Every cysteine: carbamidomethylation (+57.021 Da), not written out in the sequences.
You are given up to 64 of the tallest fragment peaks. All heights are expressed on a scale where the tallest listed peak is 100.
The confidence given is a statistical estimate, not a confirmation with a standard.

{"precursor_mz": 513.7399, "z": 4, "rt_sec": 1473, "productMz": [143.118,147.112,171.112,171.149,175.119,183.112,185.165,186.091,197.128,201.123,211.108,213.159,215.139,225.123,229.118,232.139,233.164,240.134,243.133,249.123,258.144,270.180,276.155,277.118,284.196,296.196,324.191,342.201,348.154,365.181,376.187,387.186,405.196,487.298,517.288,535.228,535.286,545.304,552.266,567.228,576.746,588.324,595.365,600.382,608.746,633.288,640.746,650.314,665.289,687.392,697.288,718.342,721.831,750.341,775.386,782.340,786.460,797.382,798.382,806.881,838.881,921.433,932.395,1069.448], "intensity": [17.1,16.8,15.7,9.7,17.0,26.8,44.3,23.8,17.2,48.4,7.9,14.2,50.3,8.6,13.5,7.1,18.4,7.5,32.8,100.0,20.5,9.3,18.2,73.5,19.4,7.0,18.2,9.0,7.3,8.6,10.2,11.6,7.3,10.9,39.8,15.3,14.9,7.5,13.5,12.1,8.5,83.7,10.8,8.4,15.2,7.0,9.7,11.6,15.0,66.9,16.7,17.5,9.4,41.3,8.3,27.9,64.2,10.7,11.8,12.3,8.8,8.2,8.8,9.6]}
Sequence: FEVLGLLM[Oxidation]HCM[Oxidation]HFEEK
Reliability: 99%
PTMs: oxidation on M8 and oxidation on M11
Theoretical neutral mass: 2050.9315 Da
Intensity explained: 39%
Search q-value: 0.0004
From protein: Biotin and thiamin synthesis associated (Cthe_0654, A3DD60)
Species: Acetivibrio thermocellus
Precursor neutral mass: 2050.930 Da
Assigned peaks: y1 147.112; y2 276.155; y3 405.196; y4 552.266; y8++ 567.228; y9++ 640.746; y10++ 697.288; y12++ 782.340; y13++ 838.881; b2 277.118; b3 376.187; y2-H2O 258.144; y3-H2O 387.186; y7-CH4SO 932.395; y8-CH4SO 1069.448; y8-CH4SO++ 535.228; y9-CH4SO++ 608.746; y10-CH4SO++ 665.289; y12-CH4SO++ 750.341; y13-CH4SO++ 806.881; a2 249.123; internal VLG 270.180; internal LGL 284.196; internal EVL-H2O 324.191; internal EVL 342.201

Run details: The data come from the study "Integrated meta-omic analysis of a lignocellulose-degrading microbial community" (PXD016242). Sample details: organism: SEM1b microbial consortium (Ruminiclostridium thermocellum, Coprothermobacter proteolyticus, Methanothermobacter thermautotrophicus and others); material: cells from culture; medium: spruce cellulose medium; time: 18 h. Proteolysis was carried out with trypsin. Fragmentation by HCD; spectra measured on Q Exactive.